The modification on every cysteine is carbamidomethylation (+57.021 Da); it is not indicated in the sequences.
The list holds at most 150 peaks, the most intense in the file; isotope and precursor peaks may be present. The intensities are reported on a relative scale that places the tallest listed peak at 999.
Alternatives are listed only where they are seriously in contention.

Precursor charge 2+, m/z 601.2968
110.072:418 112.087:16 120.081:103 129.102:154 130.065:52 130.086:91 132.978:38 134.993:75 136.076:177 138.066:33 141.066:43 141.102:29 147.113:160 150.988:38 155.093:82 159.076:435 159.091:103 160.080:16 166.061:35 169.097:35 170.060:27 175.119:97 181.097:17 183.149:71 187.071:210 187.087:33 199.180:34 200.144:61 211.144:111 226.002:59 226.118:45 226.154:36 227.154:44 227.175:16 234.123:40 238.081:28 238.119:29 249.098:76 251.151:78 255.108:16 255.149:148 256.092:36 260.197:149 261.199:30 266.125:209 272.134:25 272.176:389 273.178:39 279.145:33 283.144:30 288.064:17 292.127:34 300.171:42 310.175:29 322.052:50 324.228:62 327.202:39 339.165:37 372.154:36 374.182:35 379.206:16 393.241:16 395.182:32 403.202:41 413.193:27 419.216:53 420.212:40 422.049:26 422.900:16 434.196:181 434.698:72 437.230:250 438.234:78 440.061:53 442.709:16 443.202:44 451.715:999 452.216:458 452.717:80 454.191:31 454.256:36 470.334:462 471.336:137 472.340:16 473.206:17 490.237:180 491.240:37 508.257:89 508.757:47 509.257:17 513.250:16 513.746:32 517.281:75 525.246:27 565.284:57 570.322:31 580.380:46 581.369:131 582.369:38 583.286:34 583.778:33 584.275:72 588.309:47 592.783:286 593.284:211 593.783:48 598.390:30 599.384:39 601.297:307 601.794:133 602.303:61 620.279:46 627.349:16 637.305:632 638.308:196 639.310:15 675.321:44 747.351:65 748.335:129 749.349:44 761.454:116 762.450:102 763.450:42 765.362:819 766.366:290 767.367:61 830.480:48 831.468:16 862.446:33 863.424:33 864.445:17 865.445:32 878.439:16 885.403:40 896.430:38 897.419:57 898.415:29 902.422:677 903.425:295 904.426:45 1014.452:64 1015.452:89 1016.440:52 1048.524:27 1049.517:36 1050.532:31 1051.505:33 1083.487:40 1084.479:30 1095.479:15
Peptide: WIHQFSNNR, 99%
Modified residues: none
Elemental formula: C54H76N18O14
Calculated monoisotopic mass: 1200.5788 Da
Error: +0.2 ppm
Intensity explained: 58%
Backbone bonds with an ion: 7 of 8
Protein match: Carnosine N-methyltransferase (CARNMT1, Q8N4J0)
Organism: Homo sapiens
Precursor neutral mass: 1200.579 Da
Order taken from the database: none
Marked peaks:
- 175.119: y1 +R
- 403.202: y3 +NN
- 490.237: y4 +S
- 637.305: y5 +F
- 765.362: y6 +Q
- 902.422: y7 +H
- 451.715: y7^2
- 508.257: y8^2 +I
- 300.171: b2 +WI
- 437.230: b3 +H
- 565.284: b4 +Q
- 283.144: b4^2
- 272.134: y2-NH3
- 473.206: y4-NH3
- 620.279: y5-NH3
- 747.351: y6-H2O
- 748.335: y6-NH3
- 374.182: y6-H2O^2
- 885.403: y7-NH3
- 442.709: y7-H2O^2
- 443.202: y7-NH3^2
- 419.216: b3-H2O
- 272.176: a2
- 592.783: precursor-NH3^2
- 601.297: precursor^2
- 251.151: int(IH)
- 266.125: int(HQ)
- 379.206: int(IHQ)
- 413.193: int(HQF)
- 110.072: imm(H)
- 112.087: imm(R-NH3)
- 120.081: imm(F)
- 159.091: imm(W)
- 273.178: a2 13C
- 438.234: b3 13C
- 452.216: y7^2 13C
- 452.717: y7^2 13C2
- 491.240: y4 13C
- 508.757: y8^2 13C
- 509.257: y8^2 13C2
- 593.284: precursor-NH3^2 13C
- 593.783: precursor-NH3^2 13C2
- 601.794: precursor^2 13C
- 638.308: y5 13C
- 639.310: y5 13C2
- 766.366: y6 13C
- 767.367: y6 13C2
- 903.425: y7 13C
- 904.426: y7 13C2

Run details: Sample source (organism): Homo sapiens. Ions fragmented via HCD.